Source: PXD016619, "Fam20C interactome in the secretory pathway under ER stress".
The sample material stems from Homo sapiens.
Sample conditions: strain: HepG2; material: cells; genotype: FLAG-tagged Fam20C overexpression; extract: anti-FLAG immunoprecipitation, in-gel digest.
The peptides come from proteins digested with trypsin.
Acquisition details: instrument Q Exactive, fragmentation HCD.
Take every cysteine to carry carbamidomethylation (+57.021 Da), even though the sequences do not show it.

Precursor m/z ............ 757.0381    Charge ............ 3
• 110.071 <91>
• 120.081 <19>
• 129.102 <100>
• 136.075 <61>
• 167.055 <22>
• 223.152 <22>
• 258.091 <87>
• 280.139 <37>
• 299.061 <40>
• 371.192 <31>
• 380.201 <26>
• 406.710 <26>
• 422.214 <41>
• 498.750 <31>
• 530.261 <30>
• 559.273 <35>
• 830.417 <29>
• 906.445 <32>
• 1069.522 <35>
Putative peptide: HGNIHLSAPCIYSEVMEALK, 90%
Mods: only the fixed ones | Elemental formula: C99H157N27O30S2 | Mass error: -4.7 ppm | Matched intensity: 79% | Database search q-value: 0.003 | Taxon: Homo sapiens | Observed mass: 2268.092 Da | Order not shown by the fragments: H1-I4, L6-S7, P9-I11, S13-K20
Peak assignments:
mz,ion
906.445,y8+
1069.522,y9+
422.214,b4+
559.273,b5+
280.139,b5++
380.201,b7++
830.417,b8+
129.102,y1-H2O+
371.192,b7-H2O++
406.710,b8-H2O++
258.091,PC internal
110.071,H immonium
136.075,Y immonium